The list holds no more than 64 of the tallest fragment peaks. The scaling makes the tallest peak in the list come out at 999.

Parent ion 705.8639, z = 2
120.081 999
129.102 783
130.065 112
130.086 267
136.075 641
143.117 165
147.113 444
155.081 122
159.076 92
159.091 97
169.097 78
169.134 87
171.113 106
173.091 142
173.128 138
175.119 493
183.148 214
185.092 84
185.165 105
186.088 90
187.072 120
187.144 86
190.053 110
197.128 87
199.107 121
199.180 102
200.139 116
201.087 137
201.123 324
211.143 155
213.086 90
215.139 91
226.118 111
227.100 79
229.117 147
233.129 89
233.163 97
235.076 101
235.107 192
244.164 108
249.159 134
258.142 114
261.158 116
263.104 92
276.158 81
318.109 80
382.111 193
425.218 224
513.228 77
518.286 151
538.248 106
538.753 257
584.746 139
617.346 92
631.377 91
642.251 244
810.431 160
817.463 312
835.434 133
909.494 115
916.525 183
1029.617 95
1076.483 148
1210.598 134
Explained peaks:
y1-H2O	129.102
y1-NH3	130.086
y1	147.113
b2	235.076
y2-H2O	258.142
y2	276.158
b3-CH4SO	318.109
b3	382.111
y4	518.286
y5	617.346
y7	817.463
y8	916.525
y9	1029.617
Peptide call: M(ox)SM(ox)LVSLVEIEK
How sure: very high, 99%
PTMs: oxidation on M1 and oxidation on M3
Chemical formula: C60H107N13O21S2
Matched intensity: 26%
Bonds covered: 8 of 11
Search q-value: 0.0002
Precursor neutral mass: 1409.713 Da

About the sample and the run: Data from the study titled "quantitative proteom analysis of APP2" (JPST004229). Sample organism: Arabidopsis thaliana. The peptides result from digestion with trypsin. MS2 spectra: HCD, acquired on Orbitrap Exploris 480.